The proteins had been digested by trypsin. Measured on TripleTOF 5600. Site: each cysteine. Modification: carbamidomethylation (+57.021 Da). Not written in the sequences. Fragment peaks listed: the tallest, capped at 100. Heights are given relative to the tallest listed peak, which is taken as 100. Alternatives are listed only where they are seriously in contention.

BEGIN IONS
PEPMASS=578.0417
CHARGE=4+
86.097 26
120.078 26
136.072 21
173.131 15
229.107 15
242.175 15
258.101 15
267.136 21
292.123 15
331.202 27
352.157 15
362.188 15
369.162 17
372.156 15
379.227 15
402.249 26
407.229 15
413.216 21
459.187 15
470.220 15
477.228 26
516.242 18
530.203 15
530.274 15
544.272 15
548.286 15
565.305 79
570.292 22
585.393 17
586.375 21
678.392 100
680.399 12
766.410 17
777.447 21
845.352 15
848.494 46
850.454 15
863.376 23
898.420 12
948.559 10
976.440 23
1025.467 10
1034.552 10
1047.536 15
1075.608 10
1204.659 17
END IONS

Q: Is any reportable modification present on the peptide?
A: No.

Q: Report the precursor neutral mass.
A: Result 2308.138 Da; calc: (m/z − 1.00728) × 4.

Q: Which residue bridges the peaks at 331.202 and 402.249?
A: Measured gap 71.047 versus residue mass 71.037: a match to alanine (A).

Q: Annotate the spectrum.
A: 331.202 = y3 +GVR, 402.249 = y4 +A, 565.305 = y5 +Y, 678.392 = y6 +I, 777.447 = y7 +V, 848.494 = y8 +A, 1075.608 = y10 +QV, 1204.659 = y11 +E, 863.376 = b8, 976.440 = b9 +I, 548.286 = y5-NH3, 459.187 = b4-H2O, 845.352 = b8-H2O, 413.216 = internal-PMAI, 86.097 = imm L/I, 136.072 = imm Y

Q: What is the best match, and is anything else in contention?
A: QGQYSPMAIEEQVAVIYAGVR (prob. 99%)

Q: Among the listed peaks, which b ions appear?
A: b8 and b9.